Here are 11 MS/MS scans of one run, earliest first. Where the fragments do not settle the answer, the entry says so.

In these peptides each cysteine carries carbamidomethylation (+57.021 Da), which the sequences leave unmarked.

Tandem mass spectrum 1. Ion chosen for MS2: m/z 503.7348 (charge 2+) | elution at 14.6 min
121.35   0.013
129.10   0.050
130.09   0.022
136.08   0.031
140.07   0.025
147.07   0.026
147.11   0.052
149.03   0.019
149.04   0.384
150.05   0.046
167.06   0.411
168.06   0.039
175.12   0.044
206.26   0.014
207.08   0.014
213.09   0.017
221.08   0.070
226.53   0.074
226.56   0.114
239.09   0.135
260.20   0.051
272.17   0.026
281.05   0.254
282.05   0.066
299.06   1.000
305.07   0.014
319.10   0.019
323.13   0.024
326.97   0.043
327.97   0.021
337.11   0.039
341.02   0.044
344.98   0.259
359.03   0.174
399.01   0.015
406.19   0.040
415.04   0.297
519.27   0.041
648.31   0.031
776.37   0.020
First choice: ETQELCAR [90%]
Peak assignments: 175.12 y1; 213.09 b2-H2O; 406.19 y3; 519.27 y4; 648.31 y5; 776.37 y6

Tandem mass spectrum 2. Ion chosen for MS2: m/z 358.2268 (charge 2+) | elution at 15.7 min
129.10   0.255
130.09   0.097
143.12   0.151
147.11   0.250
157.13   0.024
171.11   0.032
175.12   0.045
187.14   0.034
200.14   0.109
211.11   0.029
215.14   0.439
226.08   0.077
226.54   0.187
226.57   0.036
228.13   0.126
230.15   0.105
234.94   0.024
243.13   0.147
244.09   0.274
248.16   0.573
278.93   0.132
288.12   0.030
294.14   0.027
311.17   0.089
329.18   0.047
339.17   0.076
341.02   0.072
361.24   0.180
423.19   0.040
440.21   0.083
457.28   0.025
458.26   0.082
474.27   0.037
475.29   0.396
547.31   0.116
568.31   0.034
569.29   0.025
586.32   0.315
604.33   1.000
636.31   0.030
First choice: unidentified

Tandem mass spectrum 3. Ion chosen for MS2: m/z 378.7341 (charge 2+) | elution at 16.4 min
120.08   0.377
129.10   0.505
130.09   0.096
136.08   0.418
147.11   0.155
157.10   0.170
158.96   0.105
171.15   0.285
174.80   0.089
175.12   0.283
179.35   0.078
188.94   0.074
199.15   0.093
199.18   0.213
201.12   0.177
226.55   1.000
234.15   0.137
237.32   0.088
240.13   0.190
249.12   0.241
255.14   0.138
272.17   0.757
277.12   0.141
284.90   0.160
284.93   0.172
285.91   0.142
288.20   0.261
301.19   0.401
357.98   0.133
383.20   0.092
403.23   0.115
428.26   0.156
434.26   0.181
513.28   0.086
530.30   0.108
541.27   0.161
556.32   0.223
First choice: not identified

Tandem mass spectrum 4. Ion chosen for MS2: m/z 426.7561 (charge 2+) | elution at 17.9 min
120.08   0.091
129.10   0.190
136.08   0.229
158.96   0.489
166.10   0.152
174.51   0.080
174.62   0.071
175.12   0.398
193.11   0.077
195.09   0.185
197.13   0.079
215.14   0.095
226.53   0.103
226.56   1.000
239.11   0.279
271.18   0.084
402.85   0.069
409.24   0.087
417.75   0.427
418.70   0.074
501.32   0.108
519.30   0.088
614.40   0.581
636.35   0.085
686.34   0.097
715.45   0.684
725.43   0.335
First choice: HTLNVIR [85%]
Peak assignments: 175.12 y1; 197.13 TL-H2O internal; 215.14 TL internal; 239.11 b2; 271.18 y2-NH3; 417.75 parent-H2O++; 501.32 y4; 614.40 y5; 715.45 y6

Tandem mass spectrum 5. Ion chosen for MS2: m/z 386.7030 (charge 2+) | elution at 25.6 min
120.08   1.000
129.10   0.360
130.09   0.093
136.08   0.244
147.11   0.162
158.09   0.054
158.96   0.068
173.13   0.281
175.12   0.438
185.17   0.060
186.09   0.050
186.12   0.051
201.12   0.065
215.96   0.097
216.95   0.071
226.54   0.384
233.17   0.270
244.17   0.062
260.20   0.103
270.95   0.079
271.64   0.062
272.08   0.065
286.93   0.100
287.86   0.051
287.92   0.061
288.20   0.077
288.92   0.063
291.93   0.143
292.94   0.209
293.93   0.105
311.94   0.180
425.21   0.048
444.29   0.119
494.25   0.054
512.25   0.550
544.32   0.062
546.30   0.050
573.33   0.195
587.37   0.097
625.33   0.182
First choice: no reliable match

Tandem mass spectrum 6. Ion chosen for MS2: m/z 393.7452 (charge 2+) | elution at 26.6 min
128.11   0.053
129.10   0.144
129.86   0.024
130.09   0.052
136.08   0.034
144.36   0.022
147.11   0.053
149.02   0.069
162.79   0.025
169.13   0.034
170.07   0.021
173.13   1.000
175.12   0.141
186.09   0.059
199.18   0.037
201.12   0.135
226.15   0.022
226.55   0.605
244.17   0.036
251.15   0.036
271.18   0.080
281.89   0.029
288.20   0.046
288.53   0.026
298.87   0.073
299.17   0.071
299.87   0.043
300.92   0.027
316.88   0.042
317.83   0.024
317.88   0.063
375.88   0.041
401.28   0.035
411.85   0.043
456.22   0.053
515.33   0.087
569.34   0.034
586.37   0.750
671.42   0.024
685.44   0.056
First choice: TVANIIR [95%]
Peak assignments: 173.13 a2; 175.12 y1; 186.09 AN internal; 201.12 b2; 244.17 a3; 271.18 y2-NH3; 288.20 y2; 299.17 ANI internal; 401.28 y3; 515.33 y4; 569.34 y5-NH3; 586.37 y5; 685.44 y6

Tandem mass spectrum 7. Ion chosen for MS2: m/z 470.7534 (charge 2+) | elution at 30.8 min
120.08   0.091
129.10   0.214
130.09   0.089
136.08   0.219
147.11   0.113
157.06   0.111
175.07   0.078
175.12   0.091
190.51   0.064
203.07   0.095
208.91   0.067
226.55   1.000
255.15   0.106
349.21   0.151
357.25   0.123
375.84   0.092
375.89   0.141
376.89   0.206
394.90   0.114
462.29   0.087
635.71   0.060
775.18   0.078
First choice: SDLYITTK [85%]
Protein: NADP-dependent oxidoreductase domain-containing protein (FOMPIDRAFT_1133350, S8DUR5)
Residues: 69-76
Peak assignments: 129.10 y1-H2O; 130.09 y1-NH3; 136.08 immonium Y; 147.11 y1; 175.07 a2; 203.07 b2; 349.21 y3; 462.29 y4

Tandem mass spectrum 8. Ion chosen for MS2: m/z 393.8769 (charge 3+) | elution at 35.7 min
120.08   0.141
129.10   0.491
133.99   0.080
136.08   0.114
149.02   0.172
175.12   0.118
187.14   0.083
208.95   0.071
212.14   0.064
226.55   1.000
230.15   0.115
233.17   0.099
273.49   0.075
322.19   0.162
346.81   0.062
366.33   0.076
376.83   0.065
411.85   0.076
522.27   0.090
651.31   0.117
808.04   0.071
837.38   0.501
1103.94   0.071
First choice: ITKWEAEFR [95%]
Peak assignments: 120.08 immonium F; 175.12 y1; 187.14 a2; 322.19 y2; 522.27 y4; 651.31 y5; 837.38 y6

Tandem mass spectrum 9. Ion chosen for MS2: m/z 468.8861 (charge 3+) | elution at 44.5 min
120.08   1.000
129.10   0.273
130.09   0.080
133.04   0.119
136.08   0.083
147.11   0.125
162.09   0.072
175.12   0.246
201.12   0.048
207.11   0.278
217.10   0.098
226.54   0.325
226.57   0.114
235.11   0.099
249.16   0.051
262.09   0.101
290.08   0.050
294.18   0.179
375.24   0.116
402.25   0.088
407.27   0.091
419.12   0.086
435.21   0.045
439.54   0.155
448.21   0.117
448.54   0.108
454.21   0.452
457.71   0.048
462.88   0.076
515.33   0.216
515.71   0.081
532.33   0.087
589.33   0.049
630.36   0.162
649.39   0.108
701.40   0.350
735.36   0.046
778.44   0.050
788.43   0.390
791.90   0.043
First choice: none found

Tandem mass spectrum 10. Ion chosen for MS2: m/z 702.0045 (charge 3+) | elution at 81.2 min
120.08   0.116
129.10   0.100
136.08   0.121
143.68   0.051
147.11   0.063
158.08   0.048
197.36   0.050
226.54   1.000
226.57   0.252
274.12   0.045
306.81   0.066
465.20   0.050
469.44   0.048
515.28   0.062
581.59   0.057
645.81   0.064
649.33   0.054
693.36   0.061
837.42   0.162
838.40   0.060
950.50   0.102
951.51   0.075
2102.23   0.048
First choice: not identified

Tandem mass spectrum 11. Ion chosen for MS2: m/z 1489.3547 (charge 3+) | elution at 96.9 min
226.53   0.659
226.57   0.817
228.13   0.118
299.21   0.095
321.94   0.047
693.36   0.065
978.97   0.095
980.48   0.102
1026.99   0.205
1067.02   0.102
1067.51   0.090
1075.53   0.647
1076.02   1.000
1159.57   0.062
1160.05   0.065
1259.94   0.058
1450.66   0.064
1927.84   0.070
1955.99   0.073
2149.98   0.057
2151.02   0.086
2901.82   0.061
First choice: none found

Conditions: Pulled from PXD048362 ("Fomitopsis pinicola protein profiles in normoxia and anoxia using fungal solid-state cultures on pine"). Sample species: Fomitopsis pinicola. The proteins had been digested by trypsin. The instrument was Orbitrap Exploris 480.